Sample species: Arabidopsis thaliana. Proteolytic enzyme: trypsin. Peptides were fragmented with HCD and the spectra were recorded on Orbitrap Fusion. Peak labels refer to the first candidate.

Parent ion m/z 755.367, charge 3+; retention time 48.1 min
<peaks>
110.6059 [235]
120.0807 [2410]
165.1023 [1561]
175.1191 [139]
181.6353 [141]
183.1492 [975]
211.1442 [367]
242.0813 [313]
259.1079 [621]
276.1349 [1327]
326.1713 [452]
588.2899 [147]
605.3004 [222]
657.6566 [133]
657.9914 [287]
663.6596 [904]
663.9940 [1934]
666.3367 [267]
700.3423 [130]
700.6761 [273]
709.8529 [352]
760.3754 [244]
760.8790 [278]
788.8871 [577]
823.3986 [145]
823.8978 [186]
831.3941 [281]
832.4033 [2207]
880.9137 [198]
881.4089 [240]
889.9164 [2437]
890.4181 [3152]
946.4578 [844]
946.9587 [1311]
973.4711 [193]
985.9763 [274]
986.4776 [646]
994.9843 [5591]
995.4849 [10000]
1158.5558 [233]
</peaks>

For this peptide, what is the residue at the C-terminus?
The residue is arginine (R).

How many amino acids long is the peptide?
22 residues.

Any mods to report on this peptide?
No, none.

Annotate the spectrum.
* 175.1191 = y1
* 605.3004 = y6
* 831.3941 = y8
* 588.2899 = y11++
* 666.3367 = y13++
* 709.8529 = y14++
* 760.3754 = y15++
* 788.8871 = y16++
* 832.4033 = y17++
* 889.9164 = y18++
* 946.4578 = y19++
* 994.9843 = y20++
* 663.6596 = y20+++
* 276.1349 = b2
* 973.4711 = b19++
* 1158.5558 = y11-NH3
* 823.3986 = y17-H2O++
* 823.8978 = y17-NH3++
* 880.9137 = y18-H2O++
* 881.4089 = y18-NH3++
* 985.9763 = y20-H2O++
* 986.4776 = y20-NH3++
* 259.1079 = b2-NH3
* 183.1492 = int(PL-CO)
* 211.1442 = int(PL)
* 326.1713 = int(PLD)
* 120.0807 = imm. F
* 663.9940 = y20+++ isotope
* 760.8790 = y15++ isotope
* 890.4181 = y18++ isotope
* 946.9587 = y19++ isotope
* 995.4849 = y20++ isotope

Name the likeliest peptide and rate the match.
FQPLDSGTSGVTSRPEQASGSR - 0.99